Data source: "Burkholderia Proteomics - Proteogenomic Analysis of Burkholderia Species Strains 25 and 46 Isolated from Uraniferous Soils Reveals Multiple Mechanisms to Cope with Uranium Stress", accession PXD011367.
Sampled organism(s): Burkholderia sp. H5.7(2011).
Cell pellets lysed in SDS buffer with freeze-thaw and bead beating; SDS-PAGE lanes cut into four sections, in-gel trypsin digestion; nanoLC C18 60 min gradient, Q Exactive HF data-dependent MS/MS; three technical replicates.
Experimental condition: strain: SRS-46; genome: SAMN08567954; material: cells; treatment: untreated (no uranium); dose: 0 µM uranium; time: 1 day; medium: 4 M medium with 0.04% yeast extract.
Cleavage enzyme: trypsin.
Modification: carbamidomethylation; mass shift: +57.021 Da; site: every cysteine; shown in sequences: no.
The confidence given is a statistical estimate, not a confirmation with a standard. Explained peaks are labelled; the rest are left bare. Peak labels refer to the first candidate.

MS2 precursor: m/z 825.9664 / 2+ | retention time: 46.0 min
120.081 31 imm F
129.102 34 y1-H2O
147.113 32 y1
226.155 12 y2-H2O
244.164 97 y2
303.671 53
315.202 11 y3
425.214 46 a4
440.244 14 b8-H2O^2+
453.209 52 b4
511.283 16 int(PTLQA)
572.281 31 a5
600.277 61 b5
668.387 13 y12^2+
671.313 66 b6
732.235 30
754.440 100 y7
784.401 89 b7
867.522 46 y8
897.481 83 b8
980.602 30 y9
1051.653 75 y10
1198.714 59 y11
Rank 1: ISDHFAIIPTLQAPK - 0.99
PTMs: none; Formula: C77H123N19O21; Theoretical neutral mass: 1649.9141 Da; Error: +2.5 ppm; Precursor neutral mass: 1649.918 Da